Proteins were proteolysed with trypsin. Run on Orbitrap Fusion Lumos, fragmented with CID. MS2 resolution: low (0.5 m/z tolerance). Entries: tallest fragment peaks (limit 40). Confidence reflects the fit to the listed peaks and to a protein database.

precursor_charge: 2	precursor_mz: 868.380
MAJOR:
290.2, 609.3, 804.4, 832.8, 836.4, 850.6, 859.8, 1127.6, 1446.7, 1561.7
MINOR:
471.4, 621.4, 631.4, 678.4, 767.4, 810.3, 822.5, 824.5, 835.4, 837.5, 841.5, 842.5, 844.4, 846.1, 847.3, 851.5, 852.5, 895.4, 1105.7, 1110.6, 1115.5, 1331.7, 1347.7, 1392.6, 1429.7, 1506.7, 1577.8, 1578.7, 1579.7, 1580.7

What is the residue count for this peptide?
Number of residues: 13.

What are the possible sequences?
(+229.16)-NNYGYGNDGFDDR [near certain]

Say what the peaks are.
y2 (290.2) | y5 (609.3) | b3 (621.4) | b4 (678.4) | b5-NH3 (824.5) | b5 (841.5) | b5 M+1 (842.5) | precursor-H2O++ (859.8) | y8 (895.4) | b8-NH3 (1110.6) | y10 (1115.5) | b8 (1127.6) | b10 (1331.7) | y12 (1392.6) | b11-NH3 (1429.7) | b11 (1446.7) | b12 (1561.7)

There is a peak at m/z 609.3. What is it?
The peak at m/z 609.3 is the ion y5, which here means the last 5 residues (GFDDR), charge 1+.